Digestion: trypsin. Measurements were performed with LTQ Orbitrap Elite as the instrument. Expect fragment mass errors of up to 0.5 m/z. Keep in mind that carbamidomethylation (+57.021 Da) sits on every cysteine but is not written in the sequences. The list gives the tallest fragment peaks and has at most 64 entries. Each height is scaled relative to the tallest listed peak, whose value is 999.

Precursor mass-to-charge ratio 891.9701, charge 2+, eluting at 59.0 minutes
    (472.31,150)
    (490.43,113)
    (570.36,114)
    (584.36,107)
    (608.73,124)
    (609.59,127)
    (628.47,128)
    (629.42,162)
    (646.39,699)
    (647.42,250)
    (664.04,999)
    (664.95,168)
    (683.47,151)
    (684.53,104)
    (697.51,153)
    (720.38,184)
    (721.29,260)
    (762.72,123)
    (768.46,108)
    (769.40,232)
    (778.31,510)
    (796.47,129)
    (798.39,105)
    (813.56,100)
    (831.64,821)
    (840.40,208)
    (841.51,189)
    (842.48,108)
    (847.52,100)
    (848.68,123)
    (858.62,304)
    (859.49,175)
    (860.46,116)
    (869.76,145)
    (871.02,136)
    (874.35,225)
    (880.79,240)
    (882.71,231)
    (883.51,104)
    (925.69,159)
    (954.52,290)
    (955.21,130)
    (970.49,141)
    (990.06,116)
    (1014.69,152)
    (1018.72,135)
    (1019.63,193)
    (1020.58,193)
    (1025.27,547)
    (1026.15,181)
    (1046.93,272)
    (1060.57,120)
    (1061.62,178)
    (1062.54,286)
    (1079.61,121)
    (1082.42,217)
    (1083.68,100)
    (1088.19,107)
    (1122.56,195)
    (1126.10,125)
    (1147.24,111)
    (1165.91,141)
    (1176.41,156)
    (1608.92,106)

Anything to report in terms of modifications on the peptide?
Negative.

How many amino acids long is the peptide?
A total of 14 residues.

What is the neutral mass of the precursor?
1781.926 Da, found by subtracting 1.00728 from the m/z and multiplying the difference by 2.

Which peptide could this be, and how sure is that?
VELDLLLEPDWRER, 0.99

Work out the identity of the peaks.
570.36 -> b5, 646.39 -> y4, 647.42 -> y4 isotope, 664.04 -> y10 2+, 683.47 -> b6, 778.31 -> y12 2+, 796.47 -> b7, 840.40 -> y6-H2O, 858.62 -> y6, 859.49 -> y6 isotope, 925.69 -> b8, 1608.92 -> b13

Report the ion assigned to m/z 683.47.
mz=683.47; ion=b6; description=the first 6 residues (VELDLL), charge 1+

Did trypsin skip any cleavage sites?
Uncut after R12; total 1.

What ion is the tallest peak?
Ion: y10 2+. m/z: 664.04. Corresponds to the last 10 residues (LLLEPDWRER), charge 2+.

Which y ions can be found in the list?
y4, y6, y10 and y12.